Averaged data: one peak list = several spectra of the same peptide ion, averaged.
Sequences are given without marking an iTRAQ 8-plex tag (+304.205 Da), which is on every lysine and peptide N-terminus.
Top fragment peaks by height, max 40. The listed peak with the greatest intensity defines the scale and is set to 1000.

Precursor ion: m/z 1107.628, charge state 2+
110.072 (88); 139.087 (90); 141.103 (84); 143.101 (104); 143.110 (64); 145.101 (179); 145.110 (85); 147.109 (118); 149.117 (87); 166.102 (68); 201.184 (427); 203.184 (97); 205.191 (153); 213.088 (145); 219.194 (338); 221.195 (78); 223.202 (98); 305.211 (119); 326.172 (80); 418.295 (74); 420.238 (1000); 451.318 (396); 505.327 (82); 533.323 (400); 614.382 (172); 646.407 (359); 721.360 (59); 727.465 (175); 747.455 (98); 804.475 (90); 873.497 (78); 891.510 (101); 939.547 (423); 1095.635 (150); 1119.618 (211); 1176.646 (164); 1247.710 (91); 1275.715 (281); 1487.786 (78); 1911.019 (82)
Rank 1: DILTGSIDGVPDIYK [very strong, 99%]
Mods: only the fixed ones | Formula: C86[13C]14H164N22[15N]2O31 | Theoretical neutral mass: 2213.2405 Da | Bonds covered: 12 of 14 | From protein: Galactofuranose-binding protein YtfQ (ytfQ, P39325)
Fragment assignments:
mz,ion
213.088,int. PD
305.211,cleaved tag
326.172,int. PDI
420.238,b1
451.318,y1
505.327,a2
533.323,b2
614.382,y2
646.407,b3
727.465,y3
747.455,b4
804.475,b5
873.497,b6-H2O
891.510,b6
939.547,y5
1095.635,y7
1119.618,b8
1176.646,b9
1247.710,a10
1275.715,b10
1487.786,b12

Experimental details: Origin (species): Escherichia coli. The peptide ions were fragmented by HCD.